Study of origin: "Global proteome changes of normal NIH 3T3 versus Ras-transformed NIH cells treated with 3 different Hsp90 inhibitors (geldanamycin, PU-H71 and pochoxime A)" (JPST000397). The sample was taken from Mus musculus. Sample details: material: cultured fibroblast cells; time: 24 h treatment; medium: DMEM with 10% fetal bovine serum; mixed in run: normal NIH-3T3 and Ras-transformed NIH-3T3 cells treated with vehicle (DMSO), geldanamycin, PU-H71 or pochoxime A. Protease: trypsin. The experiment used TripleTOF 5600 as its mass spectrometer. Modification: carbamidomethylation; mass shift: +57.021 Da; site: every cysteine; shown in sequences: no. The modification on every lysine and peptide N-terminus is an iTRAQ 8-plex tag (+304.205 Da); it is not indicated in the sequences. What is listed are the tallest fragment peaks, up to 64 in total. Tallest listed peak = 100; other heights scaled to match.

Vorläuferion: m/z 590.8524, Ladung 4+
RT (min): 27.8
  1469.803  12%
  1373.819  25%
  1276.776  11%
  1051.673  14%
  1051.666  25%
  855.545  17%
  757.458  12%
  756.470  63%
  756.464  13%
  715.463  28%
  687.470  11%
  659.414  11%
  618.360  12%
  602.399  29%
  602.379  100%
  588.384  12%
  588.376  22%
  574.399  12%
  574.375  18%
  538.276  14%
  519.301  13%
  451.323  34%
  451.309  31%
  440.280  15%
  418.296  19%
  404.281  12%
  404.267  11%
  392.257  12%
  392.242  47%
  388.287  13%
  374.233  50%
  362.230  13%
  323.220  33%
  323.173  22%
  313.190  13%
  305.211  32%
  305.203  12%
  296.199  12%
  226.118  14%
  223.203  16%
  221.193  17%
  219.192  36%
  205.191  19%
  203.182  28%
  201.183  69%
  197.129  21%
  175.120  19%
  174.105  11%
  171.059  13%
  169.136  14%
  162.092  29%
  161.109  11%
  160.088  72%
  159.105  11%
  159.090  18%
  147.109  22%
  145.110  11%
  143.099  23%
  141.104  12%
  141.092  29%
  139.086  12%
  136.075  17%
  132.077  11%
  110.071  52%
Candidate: SPLLAGGSPPQPVVPAHK [0.99]
Modifications: only the fixed ones | Chemical formula: C94[13C]14H178N28[15N]2O28 | Precursor mass error: -1.4 ppm | Intensity explained: 32% | Backbone bonds with an ion: 11 of 17 | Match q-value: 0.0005 | Source protein: Nucleoporin NUP35 (Nup35, Q8R4R6) | Species: Mus musculus | Observed mass: 2359.380 Da | Residues whose order the peaks leave open: P2-L3, A5-S8, P10-Q11, P12-V13
Fragment ions: 110.071 -> Imm-H; 296.199 -> int. PVV; 305.211 -> cleaved tag; 323.173 -> int. PPQ; 392.242 -> b1; 451.323 -> y1; 588.376 -> y2; 602.379 -> b3; 618.360 -> int. PPQPVV; 659.414 -> y3; 687.470 -> a4; 715.463 -> b4; 756.464 -> y4; 855.545 -> y5; 1051.666 -> y7; 1276.776 -> y9; 1373.819 -> y10